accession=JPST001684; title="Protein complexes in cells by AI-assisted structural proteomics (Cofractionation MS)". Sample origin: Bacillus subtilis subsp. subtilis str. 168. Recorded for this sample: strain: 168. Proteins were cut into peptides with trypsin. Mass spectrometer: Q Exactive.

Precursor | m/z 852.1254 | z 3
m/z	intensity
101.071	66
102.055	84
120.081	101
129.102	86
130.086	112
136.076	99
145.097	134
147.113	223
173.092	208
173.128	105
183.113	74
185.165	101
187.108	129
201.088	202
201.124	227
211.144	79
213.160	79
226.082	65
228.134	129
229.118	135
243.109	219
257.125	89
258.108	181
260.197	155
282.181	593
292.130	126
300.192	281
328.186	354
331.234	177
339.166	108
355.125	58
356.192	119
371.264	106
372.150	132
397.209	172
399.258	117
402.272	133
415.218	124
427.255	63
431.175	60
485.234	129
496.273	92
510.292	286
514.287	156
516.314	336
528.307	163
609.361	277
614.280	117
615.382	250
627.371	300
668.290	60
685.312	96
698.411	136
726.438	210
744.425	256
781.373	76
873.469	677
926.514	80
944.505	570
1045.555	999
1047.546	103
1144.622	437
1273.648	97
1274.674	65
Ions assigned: Imm-Q = 101.071 | Imm-E = 102.055 | y1-H2O = 129.102 | y1-NH3 = 130.086 | TA-CO internal = 145.097 | y1 = 147.113 | TA internal = 173.092 | SL-CO internal = 173.128 | SL-H2O internal = 183.113 | LV-CO internal = 185.165 | b2 = 187.108 | AE internal = 201.088 | SL internal = 201.124 | LV internal = 213.160 | LN internal = 228.134 | DL internal = 229.118 | NQ internal = 243.109 | NAA internal = 257.125 | QE internal = 258.108 | y2 = 260.197 | b3-H2O = 282.181 | b3 = 300.192 | LVD internal = 328.186 | y3 = 331.234 | LNQ internal = 356.192 | a4 = 371.264 | NQE internal = 372.150 | b4 = 399.258 | y4 = 402.272 | SLVD internal = 415.218 | VDLV internal = 427.255 | TAEE internal = 431.175 | ELNQ internal = 485.234 | b5-H2O = 496.273 | b5 = 514.287 | y5 = 516.314 | b6-H2O = 609.361 | y6 = 615.382 | b6 = 627.371 | b7 = 726.438 | y7 = 744.425 | y8 = 873.469 | b9 = 926.514 | y9 = 944.505 | y10 = 1045.555 | y11 = 1144.622
Best candidate: VSLVDLVAELNQEVTAEEVNAALK
Reliability: firm, 99%
Error: +0.2 ppm | Cleavages seen: 18 of 23 | Measured neutral mass: 2553.354 Da | Specificity: one end was not made by the enzyme | Residues the ladder does not order: V1-S2, A8-E9, L10-E13